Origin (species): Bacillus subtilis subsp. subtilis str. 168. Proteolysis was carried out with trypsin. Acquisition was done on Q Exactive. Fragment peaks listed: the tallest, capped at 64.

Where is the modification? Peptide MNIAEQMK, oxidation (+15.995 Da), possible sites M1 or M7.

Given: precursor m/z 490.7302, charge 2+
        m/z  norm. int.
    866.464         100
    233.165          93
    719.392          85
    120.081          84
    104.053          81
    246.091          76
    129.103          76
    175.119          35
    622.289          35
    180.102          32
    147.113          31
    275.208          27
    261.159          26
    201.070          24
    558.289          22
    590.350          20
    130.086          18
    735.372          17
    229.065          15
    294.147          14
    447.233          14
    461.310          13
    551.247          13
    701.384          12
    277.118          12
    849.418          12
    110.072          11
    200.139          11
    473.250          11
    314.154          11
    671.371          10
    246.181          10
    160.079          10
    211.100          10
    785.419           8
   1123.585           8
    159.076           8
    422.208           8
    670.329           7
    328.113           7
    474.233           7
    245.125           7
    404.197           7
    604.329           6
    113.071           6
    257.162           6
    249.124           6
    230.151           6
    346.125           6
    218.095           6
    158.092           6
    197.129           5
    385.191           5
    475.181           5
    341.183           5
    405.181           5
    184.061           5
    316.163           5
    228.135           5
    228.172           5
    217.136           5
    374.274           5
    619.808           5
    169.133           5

The ion evidence from b2 at 246.091, y5 at 622.289 and y6 at 735.372 matches a modified M7 and not a modification on M1. site: M7 | peptide: MNIAEQM(ox)K.

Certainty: 0.99
Assigned peaks: {"104.053": "M immonium", "246.091": "b2", "129.103": "y1-H2O", "622.289": "y5", "147.113": "y1", "558.289": "y5-CH4SO", "130.086": "y1-NH3", "735.372": "y6", "229.065": "b2-NH3", "294.147": "y2", "551.247": "y4", "277.118": "y2-NH3", "849.418": "y7", "671.371": "y6-CH4SO", "785.419": "y7-CH4SO", "422.208": "y3", "404.197": "y3-H2O", "230.151": "y2-CH4SO", "218.095": "a2", "405.181": "y3-NH3"}